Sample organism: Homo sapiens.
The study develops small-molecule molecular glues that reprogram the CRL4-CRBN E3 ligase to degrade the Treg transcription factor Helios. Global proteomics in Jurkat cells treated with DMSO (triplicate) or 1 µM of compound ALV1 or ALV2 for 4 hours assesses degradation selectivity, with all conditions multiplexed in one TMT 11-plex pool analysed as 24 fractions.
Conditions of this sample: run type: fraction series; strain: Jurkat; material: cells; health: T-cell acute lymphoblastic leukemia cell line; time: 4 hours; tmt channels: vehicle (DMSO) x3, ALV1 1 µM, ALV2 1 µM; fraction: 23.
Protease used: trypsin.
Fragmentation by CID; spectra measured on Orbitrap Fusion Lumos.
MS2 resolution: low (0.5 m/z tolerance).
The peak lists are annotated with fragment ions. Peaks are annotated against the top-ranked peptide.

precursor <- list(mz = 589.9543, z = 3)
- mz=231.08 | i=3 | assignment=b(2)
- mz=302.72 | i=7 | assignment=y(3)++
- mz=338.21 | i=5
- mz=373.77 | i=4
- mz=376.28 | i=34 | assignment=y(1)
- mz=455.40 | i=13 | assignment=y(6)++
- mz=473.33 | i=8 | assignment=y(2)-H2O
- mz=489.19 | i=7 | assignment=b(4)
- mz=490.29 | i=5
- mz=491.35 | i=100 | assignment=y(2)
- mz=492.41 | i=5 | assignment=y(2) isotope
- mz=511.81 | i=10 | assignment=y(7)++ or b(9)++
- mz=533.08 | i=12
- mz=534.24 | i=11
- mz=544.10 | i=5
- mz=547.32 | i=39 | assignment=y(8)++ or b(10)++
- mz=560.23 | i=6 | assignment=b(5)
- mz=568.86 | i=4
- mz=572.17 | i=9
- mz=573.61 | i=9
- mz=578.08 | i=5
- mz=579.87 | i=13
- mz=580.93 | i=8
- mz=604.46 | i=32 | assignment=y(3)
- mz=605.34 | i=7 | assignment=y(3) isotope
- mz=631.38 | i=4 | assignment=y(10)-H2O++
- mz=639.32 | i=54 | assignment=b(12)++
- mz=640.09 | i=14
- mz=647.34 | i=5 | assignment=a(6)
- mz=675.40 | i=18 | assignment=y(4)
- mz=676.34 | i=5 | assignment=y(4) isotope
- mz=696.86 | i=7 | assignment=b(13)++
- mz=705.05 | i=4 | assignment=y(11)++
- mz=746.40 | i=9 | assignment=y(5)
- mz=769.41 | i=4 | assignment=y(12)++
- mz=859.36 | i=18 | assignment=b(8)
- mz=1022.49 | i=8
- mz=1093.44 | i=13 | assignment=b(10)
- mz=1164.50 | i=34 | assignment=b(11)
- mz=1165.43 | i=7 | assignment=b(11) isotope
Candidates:
  DDEEADAIYAALDK[+229.1629] (0.99)
Modifications: a TMT 6/10/11-plex tag on K14
Error: -0.1 ppm
Share of listed intensity explained: 80%
Organism: Homo sapiens
Observed mass: 1766.841 Da
Stretches of unproven order: D6-I8